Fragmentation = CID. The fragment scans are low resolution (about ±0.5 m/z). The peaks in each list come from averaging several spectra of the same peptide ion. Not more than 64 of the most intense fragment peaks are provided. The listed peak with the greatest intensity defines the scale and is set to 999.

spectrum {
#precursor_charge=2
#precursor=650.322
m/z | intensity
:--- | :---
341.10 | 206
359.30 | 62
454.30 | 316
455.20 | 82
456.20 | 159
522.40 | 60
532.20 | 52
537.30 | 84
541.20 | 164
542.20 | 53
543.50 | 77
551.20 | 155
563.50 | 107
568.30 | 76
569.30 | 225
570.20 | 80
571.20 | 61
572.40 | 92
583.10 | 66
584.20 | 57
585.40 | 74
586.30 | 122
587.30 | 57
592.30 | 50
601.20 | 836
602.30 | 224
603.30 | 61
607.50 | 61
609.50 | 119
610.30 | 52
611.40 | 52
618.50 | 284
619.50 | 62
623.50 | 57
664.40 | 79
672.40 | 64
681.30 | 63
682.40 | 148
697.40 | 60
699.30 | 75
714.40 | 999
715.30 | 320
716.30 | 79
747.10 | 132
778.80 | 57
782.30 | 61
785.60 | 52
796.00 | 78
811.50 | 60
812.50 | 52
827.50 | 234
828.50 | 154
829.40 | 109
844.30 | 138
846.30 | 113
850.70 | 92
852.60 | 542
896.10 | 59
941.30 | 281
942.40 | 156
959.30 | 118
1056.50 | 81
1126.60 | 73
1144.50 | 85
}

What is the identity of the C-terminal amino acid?
Histidine, H.

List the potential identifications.
- VGSDNLLM[Oxidation]INAH (0.99)

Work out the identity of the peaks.
- y4, 454.30
- y5 +M[Oxidation], 601.20
- y6 +L, 714.40
- y7 +L, 827.50
- y9 +DN, 1056.50
- y10++ +S, 572.40
- b4, 359.30
- b6 +NL, 586.30
- b7 +L, 699.30
- b8 +M[Oxidation], 846.30
- b9 +I, 959.30
- b11 +NA, 1144.50
- y6-NH3, 697.40
- b5-NH3, 456.20
- b6-H2O, 568.30
- b6-NH3, 569.30
- b7-H2O, 681.30
- b7-NH3, 682.40
- y3 or b4-H2O, 341.10
- y8 or b9-H2O, 941.30
- b6-NH3 13C, 570.20
- b6 13C, 587.30
- y5 13C, 602.30
- y6 13C, 715.30
- y7 13C, 828.50